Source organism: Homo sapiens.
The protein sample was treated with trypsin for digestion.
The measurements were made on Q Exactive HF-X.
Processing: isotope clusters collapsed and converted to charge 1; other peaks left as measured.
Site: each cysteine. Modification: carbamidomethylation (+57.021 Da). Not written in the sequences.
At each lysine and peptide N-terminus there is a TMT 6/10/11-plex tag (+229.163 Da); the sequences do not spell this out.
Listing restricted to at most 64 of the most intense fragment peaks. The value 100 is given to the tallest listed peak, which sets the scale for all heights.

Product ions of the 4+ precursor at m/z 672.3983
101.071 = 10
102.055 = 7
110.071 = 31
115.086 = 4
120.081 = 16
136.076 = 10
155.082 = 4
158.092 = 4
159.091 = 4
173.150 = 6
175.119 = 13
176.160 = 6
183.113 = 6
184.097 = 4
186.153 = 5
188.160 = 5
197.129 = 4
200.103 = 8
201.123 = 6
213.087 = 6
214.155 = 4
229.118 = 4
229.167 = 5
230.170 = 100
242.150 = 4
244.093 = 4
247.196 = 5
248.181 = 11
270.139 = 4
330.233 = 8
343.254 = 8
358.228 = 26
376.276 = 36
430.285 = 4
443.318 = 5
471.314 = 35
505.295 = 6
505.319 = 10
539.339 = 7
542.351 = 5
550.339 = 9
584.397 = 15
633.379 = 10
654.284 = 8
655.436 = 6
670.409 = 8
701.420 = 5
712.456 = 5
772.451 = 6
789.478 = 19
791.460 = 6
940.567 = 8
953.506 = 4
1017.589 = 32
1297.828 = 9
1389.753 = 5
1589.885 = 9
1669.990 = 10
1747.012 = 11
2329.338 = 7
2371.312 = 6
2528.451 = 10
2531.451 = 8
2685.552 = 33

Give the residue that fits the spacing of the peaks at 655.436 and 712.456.
The step is 57.020; glycine (G) has residue mass 57.021 and matches it.

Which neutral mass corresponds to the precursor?
Multiplying (m/z − 1.00728) by 4 gives a neutral mass of 2685.564 Da.

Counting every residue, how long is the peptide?
Peptide length = 18 residues.

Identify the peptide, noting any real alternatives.
QLLAGLDKVASDLDRQEK
Confidence: confident, 99%
Other candidates: nothing close

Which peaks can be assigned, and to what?
101.071 (imm. Q), 102.055 (imm. E), 230.170 (whole tag), 242.150 (internal LAG), 330.233 (a(1)), 358.228 (b(1)), 376.276 (y(1)), 443.318 (a(2)), 471.314 (b(2)), 505.319 (y(2)), 584.397 (b(3)), 633.379 (y(3)), 655.436 (b(4)), 712.456 (b(5)), 772.451 (y(4)-NH3), 789.478 (y(4)), 940.567 (b(7)), 1017.589 (y(6)), 1297.828 (b(8)), 1389.753 (y(10)), 1669.990 (b(12)), 1747.012 (y(11)), 2329.338 (y(17))

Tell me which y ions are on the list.
y1, y2, y3, y4, y6, y10, y11 and y17.